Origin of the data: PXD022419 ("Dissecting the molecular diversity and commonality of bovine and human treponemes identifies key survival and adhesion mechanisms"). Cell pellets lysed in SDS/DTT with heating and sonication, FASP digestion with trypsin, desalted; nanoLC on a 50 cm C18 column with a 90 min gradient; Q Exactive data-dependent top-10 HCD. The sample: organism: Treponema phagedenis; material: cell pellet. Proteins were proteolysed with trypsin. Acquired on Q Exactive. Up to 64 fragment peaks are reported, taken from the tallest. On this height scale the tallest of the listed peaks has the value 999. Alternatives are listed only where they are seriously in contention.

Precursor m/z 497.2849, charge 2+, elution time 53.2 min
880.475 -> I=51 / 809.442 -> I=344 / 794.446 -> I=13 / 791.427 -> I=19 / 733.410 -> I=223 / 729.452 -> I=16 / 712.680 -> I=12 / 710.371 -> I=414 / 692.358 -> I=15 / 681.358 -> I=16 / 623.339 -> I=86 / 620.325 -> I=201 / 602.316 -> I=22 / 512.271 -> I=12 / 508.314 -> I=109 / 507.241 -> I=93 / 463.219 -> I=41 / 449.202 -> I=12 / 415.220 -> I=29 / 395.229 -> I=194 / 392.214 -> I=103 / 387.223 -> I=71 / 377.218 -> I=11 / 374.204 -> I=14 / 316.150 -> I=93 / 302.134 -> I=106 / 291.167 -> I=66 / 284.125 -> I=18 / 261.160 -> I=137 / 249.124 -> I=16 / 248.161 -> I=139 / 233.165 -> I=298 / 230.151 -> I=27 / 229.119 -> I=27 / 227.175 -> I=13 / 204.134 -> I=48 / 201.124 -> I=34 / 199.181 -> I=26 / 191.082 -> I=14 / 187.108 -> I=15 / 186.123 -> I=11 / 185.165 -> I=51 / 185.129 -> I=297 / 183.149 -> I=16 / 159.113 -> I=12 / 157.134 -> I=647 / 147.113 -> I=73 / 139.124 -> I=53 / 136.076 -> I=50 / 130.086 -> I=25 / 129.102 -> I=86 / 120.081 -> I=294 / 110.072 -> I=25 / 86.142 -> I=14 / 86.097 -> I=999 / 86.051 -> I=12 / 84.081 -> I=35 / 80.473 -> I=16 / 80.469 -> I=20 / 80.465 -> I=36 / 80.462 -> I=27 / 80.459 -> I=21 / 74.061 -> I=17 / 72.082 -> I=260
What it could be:
* LFILDTSGK [0.99]
Matched intensity: 46%
Backbone bonds with an ion: 8 of 8
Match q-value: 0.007
Precursor neutral mass: 992.555 Da
Stretches of unproven order: none
Assigned peaks: 74.061 imm T, 84.081 imm K-NH3, 86.097 imm L/I, 120.081 imm F, 129.102 y1-H2O, 130.086 y1-NH3, 147.113 y1, 186.123 y2-H2O, 187.108 y2-NH3, 199.181 internal IL-CO, 201.124 internal LD-CO, 204.134 y2, 227.175 internal IL, 229.119 internal LD, 233.165 a2, 261.160 b2, 291.167 y3, 374.204 y4-H2O, 392.214 y4, 507.241 y5, 602.316 y6-H2O, 620.325 y6, 733.410 y7, 880.475 y8